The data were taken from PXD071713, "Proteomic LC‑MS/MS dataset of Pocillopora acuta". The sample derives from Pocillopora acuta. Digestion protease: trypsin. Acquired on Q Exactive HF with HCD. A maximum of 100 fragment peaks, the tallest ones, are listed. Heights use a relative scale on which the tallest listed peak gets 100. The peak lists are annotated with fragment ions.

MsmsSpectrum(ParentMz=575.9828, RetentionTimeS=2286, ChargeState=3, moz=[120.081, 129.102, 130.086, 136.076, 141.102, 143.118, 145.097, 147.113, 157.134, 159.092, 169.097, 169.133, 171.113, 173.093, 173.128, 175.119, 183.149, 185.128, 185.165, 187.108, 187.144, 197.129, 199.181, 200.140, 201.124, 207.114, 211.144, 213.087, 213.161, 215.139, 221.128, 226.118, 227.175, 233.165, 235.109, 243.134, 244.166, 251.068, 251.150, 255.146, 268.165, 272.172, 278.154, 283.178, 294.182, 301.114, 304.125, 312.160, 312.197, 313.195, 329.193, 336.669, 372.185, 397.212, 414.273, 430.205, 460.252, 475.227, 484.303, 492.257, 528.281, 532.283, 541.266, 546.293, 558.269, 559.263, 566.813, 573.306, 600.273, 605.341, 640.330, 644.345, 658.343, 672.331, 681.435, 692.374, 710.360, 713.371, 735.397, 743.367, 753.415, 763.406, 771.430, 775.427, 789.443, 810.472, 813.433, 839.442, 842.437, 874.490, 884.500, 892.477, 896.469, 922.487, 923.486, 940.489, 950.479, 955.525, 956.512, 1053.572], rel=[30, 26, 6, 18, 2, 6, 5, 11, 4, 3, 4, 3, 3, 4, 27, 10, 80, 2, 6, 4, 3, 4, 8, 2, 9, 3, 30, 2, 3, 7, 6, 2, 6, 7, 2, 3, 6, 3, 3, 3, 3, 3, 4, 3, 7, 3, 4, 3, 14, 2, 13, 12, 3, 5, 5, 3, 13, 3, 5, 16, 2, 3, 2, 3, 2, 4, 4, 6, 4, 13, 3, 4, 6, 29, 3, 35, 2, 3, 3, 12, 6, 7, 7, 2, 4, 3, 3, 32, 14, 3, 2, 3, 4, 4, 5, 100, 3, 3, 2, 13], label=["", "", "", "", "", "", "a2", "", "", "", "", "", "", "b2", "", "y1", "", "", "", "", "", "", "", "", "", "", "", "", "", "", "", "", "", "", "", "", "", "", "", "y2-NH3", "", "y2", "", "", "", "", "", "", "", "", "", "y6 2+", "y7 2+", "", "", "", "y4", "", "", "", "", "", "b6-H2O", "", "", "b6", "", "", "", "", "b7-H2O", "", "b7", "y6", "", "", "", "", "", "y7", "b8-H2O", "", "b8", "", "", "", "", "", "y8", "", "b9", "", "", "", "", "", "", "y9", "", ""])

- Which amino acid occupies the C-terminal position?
  R, arginine.

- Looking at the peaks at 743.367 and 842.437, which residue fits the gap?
  The interval measures 99.070 and matches valine (V), residue mass 99.068.

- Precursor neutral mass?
  A neutral mass of 1724.927 Da follows from (m/z − 1.00728) × 3.

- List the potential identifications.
  * TASELGVLIVAPDTSPR (almost certain)